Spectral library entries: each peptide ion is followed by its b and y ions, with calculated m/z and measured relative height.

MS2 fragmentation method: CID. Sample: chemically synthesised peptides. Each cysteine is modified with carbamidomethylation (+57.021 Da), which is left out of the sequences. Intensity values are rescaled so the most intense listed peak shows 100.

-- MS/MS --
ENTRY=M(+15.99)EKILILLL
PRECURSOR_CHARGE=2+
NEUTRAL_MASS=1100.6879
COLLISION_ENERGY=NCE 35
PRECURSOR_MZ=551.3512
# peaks
245.19  9.0 (y2)
358.27  5.0 (y3)
429.26  28.0 (b7(2+))
471.35  13.0 (y4)
485.80  100.0 (b8(2+))
631.35  2.0 (b5)
744.43  15.0 (b6)
857.52  35.0 (b7)
970.60  5.0 (b8)

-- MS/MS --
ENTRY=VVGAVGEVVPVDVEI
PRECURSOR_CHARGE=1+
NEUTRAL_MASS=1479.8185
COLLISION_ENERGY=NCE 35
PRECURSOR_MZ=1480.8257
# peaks
426.27  2.0 (b5)
612.34  13.0 (b7)
671.36  49.0 (y6)
711.40  46.0 (b8)
770.43  20.0 (y7)
810.47  100.0 (b9)
869.50  5.0 (y8)
907.52  9.0 (b10)
998.54  1.0 (y9)
1006.59  21.0 (b11)
1055.56  8.0 (y10)
1121.62  19.0 (b12)
1154.63  4.0 (y11)
1220.69  49.0 (b13)
1225.67  2.0 (y12)
1282.69  23.0 (y13)
1349.73  36.0 (b14)

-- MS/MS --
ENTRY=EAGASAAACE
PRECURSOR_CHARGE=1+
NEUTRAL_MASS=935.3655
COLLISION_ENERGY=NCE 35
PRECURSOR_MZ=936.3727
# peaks
308.09  14.8 (y2)
329.15  5.6 (b4)
379.13  16.7 (y3)
450.17  14.8 (y4)
487.21  7.4 (b6)
521.20  38.9 (y5)
558.25  81.5 (b7)
608.23  42.6 (y6)
629.29  100.0 (b8)
679.27  7.4 (y7)
736.29  46.3 (y8)
789.32  88.9 (b9)

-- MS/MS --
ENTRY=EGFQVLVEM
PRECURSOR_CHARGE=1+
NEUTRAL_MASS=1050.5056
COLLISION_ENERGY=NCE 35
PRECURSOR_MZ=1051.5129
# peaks
462.20  4.0 (b4)
491.25  1.0 (y4)
561.27  15.0 (b5)
590.32  3.0 (y5)
674.35  34.0 (b6)
718.38  2.0 (y6)
773.42  100.0 (b7)
902.46  76.0 (b8)

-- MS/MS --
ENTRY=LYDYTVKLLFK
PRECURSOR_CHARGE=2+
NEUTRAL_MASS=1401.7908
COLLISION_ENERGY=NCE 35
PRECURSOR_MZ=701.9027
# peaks
277.15  18.0 (b2)
294.18  25.0 (y2)
374.26  2.0 (y6(2+))
392.18  52.0 (b3)
407.27  17.0 (y3)
424.78  6.0 (y7(2+))
442.23  4.0 (b7(2+))
506.32  46.0 (y8(2+))
520.35  41.0 (y4)
555.24  11.0 (b4)
563.83  100.0 (y9(2+))
645.36  89.0 (y10(2+))
648.44  51.0 (y5)
656.29  7.0 (b5)
747.51  45.0 (y6)
755.36  13.0 (b6)
848.56  73.0 (y7)
883.46  2.0 (b7)
996.54  20.0 (b8)
1011.62  55.0 (y8)
1109.62  31.0 (b9)
1126.65  81.0 (y9)
1256.69  14.0 (b10)
1289.71  4.0 (y10)

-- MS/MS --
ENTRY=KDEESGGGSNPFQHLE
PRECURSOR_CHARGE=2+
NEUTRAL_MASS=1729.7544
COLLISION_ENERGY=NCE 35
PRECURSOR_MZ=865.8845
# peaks
373.17  4.0 (b3)
398.20  14.0 (y3)
502.21  3.0 (b4)
526.26  4.0 (y4)
571.76  3.0 (y11(2+))
589.25  4.0 (b5)
646.27  3.0 (b6)
667.29  3.0 (b13(2+))
673.33  3.0 (y5)
703.29  4.0 (b7)
735.82  62.0 (b14(2+))
744.32  2.0 (y14(2+))
760.31  5.0 (b8)
770.38  42.0 (y6)
792.36  100.0 (b15(2+))
801.84  11.0 (y15(2+))
847.34  15.0 (b9)
884.43  5.0 (y7)
961.39  30.0 (b10)
971.46  5.0 (y8)
1028.48  7.0 (y9)
1058.44  2.0 (b11)
1085.50  8.0 (y10)
1142.52  12.0 (y11)
1205.51  12.0 (b12)
1229.55  17.0 (y12)
1333.57  31.0 (b13)
1358.60  4.0 (y13)
1470.62  3.0 (b14)
1487.64  5.0 (y14)
1602.67  7.0 (y15)

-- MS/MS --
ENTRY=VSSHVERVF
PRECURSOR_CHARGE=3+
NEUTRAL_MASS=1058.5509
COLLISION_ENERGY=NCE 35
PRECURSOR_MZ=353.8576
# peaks
166.09  2.0 (y1)
187.11  4.0 (b2)
274.14  2.0 (b3)
275.65  4.0 (y4(2+))
325.19  4.0 (y5(2+))
393.72  6.0 (y6(2+))
398.21  2.0 (b7(2+))
411.20  2.0 (b4)
437.23  25.0 (y7(2+))
447.74  1.0 (b8(2+))
480.75  100.0 (y8(2+))
550.30  2.0 (y4)
649.37  2.0 (y5)

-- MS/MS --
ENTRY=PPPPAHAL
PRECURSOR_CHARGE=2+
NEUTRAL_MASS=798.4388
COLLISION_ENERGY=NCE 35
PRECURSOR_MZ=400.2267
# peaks
132.10  4.0 (y1)
195.11  11.0 (b2)
203.14  11.0 (y2)
299.16  79.0 (b6(2+))
303.17  59.0 (y6(2+))
334.68  100.0 (b7(2+))
340.20  4.0 (y3)
351.70  99.0 (y7(2+))
460.26  14.0 (b5)
508.29  6.0 (y5)
597.31  19.0 (b6)
605.34  57.0 (y6)
668.35  3.0 (b7)
702.39  13.0 (y7)